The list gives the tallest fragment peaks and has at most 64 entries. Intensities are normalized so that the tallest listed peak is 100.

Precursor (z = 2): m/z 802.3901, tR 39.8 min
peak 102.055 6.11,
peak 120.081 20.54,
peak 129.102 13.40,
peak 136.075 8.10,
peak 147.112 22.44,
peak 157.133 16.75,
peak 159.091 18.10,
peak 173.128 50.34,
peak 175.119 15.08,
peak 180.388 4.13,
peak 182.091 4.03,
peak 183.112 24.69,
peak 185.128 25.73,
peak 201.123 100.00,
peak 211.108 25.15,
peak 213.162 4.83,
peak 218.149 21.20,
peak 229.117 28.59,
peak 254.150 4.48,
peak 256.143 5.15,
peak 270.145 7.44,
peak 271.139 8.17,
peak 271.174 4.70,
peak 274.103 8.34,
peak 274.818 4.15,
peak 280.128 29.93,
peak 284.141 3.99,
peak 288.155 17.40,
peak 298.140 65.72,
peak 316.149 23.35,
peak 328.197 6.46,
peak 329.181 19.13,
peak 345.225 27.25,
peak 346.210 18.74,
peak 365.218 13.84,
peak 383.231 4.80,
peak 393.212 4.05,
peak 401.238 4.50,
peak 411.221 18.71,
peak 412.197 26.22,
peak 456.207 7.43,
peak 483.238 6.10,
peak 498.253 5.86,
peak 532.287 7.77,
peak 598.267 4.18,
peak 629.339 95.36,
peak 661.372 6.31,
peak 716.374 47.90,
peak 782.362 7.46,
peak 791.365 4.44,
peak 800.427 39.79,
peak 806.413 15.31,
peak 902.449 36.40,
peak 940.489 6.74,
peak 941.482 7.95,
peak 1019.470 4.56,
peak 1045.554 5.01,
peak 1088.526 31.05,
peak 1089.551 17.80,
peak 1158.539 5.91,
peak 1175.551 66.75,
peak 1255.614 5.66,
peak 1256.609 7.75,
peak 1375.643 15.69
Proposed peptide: EVSISGEWSPWQAK
Conf.: 99%
Elemental formula: C73H106N18O23 | Monoisotopic mass: 1602.7678 Da | Matched intensity: 64% | Cleavages seen: 11 of 13 | From protein: Cytoplasmic dynein 1 heavy chain 1 (DYNC1H1, Q14204) | Species: Homo sapiens | Precursor neutral mass: 1602.766 Da
Fragment matches:
102.055  a1
129.102  y1-H2O
147.112  y1
159.091  Imm-W
201.123  a2
211.108  b2-H2O
218.149  y2
229.117  b2
256.143  PW-CO internal
274.103  SGE internal
284.141  PW internal
288.155  a3
298.140  b3-H2O
316.149  b3
328.197  y3-H2O
329.181  y3-NH3
346.210  y3
411.221  b4-H2O
412.197  PWQ internal
498.253  b5-H2O
532.287  y4
629.339  y5
716.374  y6
902.449  y7
1088.526  y9
1158.539  y10-NH3
1175.551  y10
1375.643  y12

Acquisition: Taxon: Homo sapiens. Recorded for this sample: run type: fraction series; strain: MHCC97H; material: cells; health: hepatocellular carcinoma; method: Q Exactive, data-dependent LC-MS/MS. Which fragmentation method? HCD.